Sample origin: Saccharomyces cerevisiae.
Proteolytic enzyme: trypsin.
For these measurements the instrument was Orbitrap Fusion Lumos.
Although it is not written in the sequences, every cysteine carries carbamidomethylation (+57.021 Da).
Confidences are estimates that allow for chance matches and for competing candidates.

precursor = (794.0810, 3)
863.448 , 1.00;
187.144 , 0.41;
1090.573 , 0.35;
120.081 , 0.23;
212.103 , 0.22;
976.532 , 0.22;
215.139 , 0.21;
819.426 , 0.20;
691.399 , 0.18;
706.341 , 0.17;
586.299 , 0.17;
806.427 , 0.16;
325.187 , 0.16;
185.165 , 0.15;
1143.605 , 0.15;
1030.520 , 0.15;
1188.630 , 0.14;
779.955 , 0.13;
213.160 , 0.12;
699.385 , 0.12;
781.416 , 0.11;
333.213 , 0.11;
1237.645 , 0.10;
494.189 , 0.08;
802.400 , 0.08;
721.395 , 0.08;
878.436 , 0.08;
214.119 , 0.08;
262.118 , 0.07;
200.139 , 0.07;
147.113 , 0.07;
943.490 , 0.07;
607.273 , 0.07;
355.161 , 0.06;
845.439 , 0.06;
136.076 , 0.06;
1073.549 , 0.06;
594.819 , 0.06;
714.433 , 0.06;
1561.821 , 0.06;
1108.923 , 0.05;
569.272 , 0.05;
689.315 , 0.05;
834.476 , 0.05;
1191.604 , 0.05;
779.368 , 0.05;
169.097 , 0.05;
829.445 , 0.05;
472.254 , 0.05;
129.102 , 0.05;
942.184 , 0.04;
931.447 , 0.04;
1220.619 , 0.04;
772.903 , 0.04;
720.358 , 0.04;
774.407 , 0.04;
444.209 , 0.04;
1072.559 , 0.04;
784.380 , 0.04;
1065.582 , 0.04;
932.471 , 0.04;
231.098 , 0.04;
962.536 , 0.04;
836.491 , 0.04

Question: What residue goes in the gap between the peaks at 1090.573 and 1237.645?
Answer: Subtraction gives 147.072, which matches the residue mass of phenylalanine (F) (147.068).

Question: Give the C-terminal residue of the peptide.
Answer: That is lysine (K).

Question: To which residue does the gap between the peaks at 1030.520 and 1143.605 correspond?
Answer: The residue matching the gap of 113.085 is leucine or isoleucine (L/I), residue mass 113.084.

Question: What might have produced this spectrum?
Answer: LVYSNEIPNLFNIGDGSTISVK [99%]

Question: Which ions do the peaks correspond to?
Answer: 147.113 (y1 +K) | 333.213 (y3 +SV) | 691.399 (y7) | 806.427 (y8 +D) | 863.448 (y9 +G) | 976.532 (y10 +I) | 1090.573 (y11 +N) | 1237.645 (y12 +F) | 1561.821 (y15 +PNL) | 781.416 (y15 2+) | 213.160 (b2 +LV) | 706.341 (b6) | 819.426 (b7 +I) | 1030.520 (b9 +PN) | 1143.605 (b10 +L) | 129.102 (y1-H2O) | 215.139 (y4-NH3 2+) | 845.439 (y9-H2O) | 1072.559 (y11-H2O) | 1073.549 (y11-NH3) | 1220.619 (y12-NH3) | 772.903 (y15-NH3 2+) | 829.445 (y16-NH3 2+) | 689.315 (b6-NH3) | 802.400 (b7-NH3) | 185.165 (a2) | 212.103 (internal PN) | 262.118 (internal FN) | 325.187 (internal IPN) | 444.209 (internal SNEI) | 472.254 (internal PNLF) | 494.189 (internal YSNE) | 586.299 (internal PNLFN) | 699.385 (internal PNLFNI) | 120.081 (imm F) | 136.076 (imm Y)

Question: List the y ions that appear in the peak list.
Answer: y1, y3, y7, y8, y9, y10, y11, y12 and y15.

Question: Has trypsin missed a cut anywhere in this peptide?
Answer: Missed sites: 0.

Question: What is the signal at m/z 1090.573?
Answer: m/z 1090.573: y11, the last 11 residues (NIGDGSTISVK), charge 1+.

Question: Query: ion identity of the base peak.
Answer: The peak at m/z 863.448 belongs to y9, i.e. the last 9 residues (GDGSTISVK), charge 1+.